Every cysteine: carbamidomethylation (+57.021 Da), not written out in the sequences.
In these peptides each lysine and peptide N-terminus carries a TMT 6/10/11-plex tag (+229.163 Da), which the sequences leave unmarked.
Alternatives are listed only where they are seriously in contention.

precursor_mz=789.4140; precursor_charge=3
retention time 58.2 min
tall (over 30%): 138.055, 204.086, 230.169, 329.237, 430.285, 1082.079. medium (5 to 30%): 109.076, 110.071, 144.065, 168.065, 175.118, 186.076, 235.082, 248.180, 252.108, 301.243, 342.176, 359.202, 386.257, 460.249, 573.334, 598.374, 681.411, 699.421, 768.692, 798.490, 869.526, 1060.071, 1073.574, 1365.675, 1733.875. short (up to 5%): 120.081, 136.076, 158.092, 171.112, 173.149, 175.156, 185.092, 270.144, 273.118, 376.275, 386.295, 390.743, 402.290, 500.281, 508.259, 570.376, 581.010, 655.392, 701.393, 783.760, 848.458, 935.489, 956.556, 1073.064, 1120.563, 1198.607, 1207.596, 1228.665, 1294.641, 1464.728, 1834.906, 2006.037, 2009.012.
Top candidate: VTPATVASSGQSFQLTPSR with O-linked sugar of composition HexNAc1 (+203.079 Da); the site is not settled
Est. probability: 0.90
Other possibilities: none
Interpreted peaks:
- 120.081: imm(F)
- 138.055: HexNAc fragment
- 144.065: HexNAc fragment
- 158.092: y1-NH3
- 168.065: HexNAc-2H2O
- 171.112: VA internal
- 175.118: y1
- 185.092: PS internal
- 186.076: HexNAc-H2O
- 204.086: HexNAc
- 230.169: intact tag
- 270.144: TPA internal
- 273.118: SGQ internal
- 301.243: a1
- 329.237: b1
- 342.176: y3-NH3
- 359.202: y3
- 402.290: a2
- 430.285: b2
- 460.249: y4
- 570.376: a4
- 573.334: y5
- 598.374: b4
- 681.411: b5-H2O
- 699.421: b5
- 701.393: y6
- 798.490: b6
- 848.458: y7
- 869.526: b7
- 935.489: y8
- 956.556: b8
- 1082.079: Y0++
- 1120.563: y10
- 1207.596: y11
- 1228.665: b11
- 1294.641: y12
- 1365.675: y13
- 1464.728: y14
- 1733.875: y17
- 1834.906: y18

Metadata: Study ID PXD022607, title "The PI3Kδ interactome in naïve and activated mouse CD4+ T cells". Sample origin: Mus musculus. Sample conditions: material: CD4+ T cell blasts; extract: streptavidin affinity purification; mixed: p110δ-AviTag vs control pull-down, unstimulated vs TCR-stimulated. Digestion protease: trypsin. The instrument was Q Exactive Plus, and the fragmentation method was HCD.